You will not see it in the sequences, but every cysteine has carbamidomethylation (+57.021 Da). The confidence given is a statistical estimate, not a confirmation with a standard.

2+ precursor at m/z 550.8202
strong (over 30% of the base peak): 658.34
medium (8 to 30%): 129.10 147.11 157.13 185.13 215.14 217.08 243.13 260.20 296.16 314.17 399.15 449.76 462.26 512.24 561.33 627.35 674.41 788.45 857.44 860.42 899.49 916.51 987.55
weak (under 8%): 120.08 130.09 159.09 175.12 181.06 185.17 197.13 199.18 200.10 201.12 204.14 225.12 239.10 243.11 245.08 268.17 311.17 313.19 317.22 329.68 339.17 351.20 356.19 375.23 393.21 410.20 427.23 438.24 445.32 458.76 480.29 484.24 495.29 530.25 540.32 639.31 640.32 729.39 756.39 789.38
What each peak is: 147.11 -> y1; 260.20 -> y2; 375.23 -> y3; 462.26 -> y4; 561.33 -> y5; 674.41 -> y6; 788.45 -> y7; 916.51 -> y8; 458.76 -> y8^2+; 987.55 -> y9; 185.13 -> b2; 313.19 -> b3; 427.23 -> b4; 540.32 -> b5; 129.10 -> y1-18; 130.09 -> y1-17; 899.49 -> y8-17; 449.76 -> y8-18^2+; 296.16 -> b3-17; 410.20 -> b4-17; 157.13 -> a2; 200.10 -> internal AQ; 243.11 -> internal QN; 356.19 -> internal QNL
Top hit: LAQNLVSDIK
Confidence: 99%
Not ruled out: none
Mods: none
Formula: C48H85N13O16
Precursor mass error: +1.9 ppm
Share of listed intensity explained: 44%
Backbone bonds with an ion: 9 of 9
Protein match: Tetraspanin-17 (TSPAN17, Q96FV3)
Observed mass: 1099.626 Da
Order not fixed by the main ion series: none

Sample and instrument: Taxon: Homo sapiens. Spectra were acquired by HCD fragmentation.